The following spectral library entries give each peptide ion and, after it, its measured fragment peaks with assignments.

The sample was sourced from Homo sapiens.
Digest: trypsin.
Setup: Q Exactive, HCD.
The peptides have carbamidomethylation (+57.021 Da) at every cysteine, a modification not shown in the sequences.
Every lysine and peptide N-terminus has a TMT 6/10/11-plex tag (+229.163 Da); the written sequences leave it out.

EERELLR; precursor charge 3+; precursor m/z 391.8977
(121.029 0.01)
(149.017 0.01)
(149.023 1.00)
(158.092 0.02) <y1-NH3>
(167.034 0.07)
(175.119 0.13) <y1>
(230.170 0.07) <tag ion>
(248.181 0.02)
(271.176 0.02) <y2-NH3>
(288.203 0.05) <y2>
(322.683 0.03) <b3 2+>
(331.218 0.04) <a1>
(343.719 0.04) <y5 2+>
(359.213 0.07) <b1>
(373.206 0.05)
(387.203 0.07) <b4 2+>
(401.287 0.06) <y3>
(408.240 0.06) <y6 2+>
(429.749 0.04)
(443.746 0.03) <b5 2+>
(460.260 0.03) <a2>
(472.298 0.02)
(486.289 0.03)
(488.256 0.04) <b2>
(505.282 0.03)
(509.290 0.03)
(510.284 0.04)
(512.319 0.03) <y4-H2O>
(530.329 0.05) <y4>
(756.374 0.01) <b4-NH3>
Reliability: 99%

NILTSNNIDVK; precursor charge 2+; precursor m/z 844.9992
(120.081 0.02)
(122.206 0.02)
(136.075 0.03)
(138.055 0.17)
(139.965 0.02)
(139.984 0.02)
(151.407 0.02)
(155.021 0.02)
(157.098 0.02)
(168.066 0.04)
(168.420 0.02)
(169.133 0.07)
(171.432 0.02)
(173.150 0.03)
(173.558 0.03)
(175.156 0.03)
(183.149 0.03)
(183.387 0.03)
(185.056 0.03)
(186.112 0.07)
(188.159 0.04)
(197.128 0.05)
(204.087 0.03)
(207.634 0.03)
(214.108 0.07)
(224.510 0.03)
(226.083 0.04)
(230.170 1.00) <tag ion>
(241.407 0.04)
(248.181 0.24)
(254.150 0.07)
(260.541 0.03)
(285.156 0.03)
(313.243 0.04)
(316.218 0.06) <a1>
(317.203 0.04)
(328.642 0.04)
(343.255 0.05)
(344.213 0.45) <b1>
(345.112 0.04)
(376.276 0.79) <y1>
(405.560 0.03)
(429.302 0.25) <a2>
(445.298 0.05)
(457.298 0.55) <b2>
(475.344 0.54) <y2>
(506.246 0.04)
(522.353 0.05)
(570.381 0.37) <b3>
(590.370 0.16) <y3>
(671.430 0.09) <b4>
(690.490 0.04)
(766.418 0.05)
(836.486 0.15) <precursor-NH3 2+>
(872.501 0.06) <b6>
(943.366 0.05)
(986.538 0.13) <b7>
(1018.572 0.08) <y7>
(1119.619 0.17) <y8>
(1197.033 0.06)
(1214.656 0.22) <b9>
(1232.708 0.17) <y9>
(1532.870 0.06)
(1534.869 0.06)
Reliability: 99%

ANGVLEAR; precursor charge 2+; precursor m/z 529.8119
(136.076 0.06)
(158.093 0.17) <y1-NH3>
(172.071 0.02) <int(NG)>
(173.150 0.04)
(175.119 0.54) <y1>
(176.160 0.03)
(186.124 0.05)
(186.153 0.06)
(188.160 0.07)
(215.139 0.04) <int(LE-CO)>
(229.130 0.17) <y2-NH3>
(230.170 0.82) <tag ion>
(230.182 0.02)
(243.134 0.07) <int(LE)>
(246.156 1.00) <y2>
(248.181 0.13)
(271.140 0.08) <int(NGV)>
(273.212 0.14) <a1>
(297.156 0.06)
(301.208 0.16) <b1>
(328.724 0.07)
(331.218 0.05)
(340.162 0.04)
(358.172 0.02) <y3-NH3>
(364.716 0.15)
(376.276 0.25)
(387.256 0.04) <a2>
(415.250 0.13) <b2>
(429.238 0.04)
(459.312 0.02)
(472.272 0.39) <b3>
(474.944 0.06)
(475.278 0.02)
(479.760 0.02)
(488.282 0.04) <y4>
(490.320 0.09)
(491.250 0.05)
(493.760 0.05)
(520.807 0.02) <precursor-H2O 2+>
(521.301 0.05) <precursor-NH3 2+>
(543.346 0.28) <a4>
(554.315 0.03) <b4-NH3>
(571.341 0.69) <b4>
(644.373 0.06) <y6>
(656.432 0.07) <a5>
(684.425 0.39) <b5>
(711.399 0.08)
(716.395 0.05)
(717.897 0.05)
(741.390 0.05) <y7-NH3>
(758.416 0.12) <y7>
(785.471 0.08) <a6>
(813.468 0.39) <b6>
(829.452 0.09)
(840.443 0.02)
(861.484 0.02)
(883.465 0.05)
(884.475 0.07)
(886.478 0.05)
(900.491 0.23)
(901.490 0.52)
(903.500 0.32)
(958.515 0.02)
(969.486 0.02)
Reliability: 99%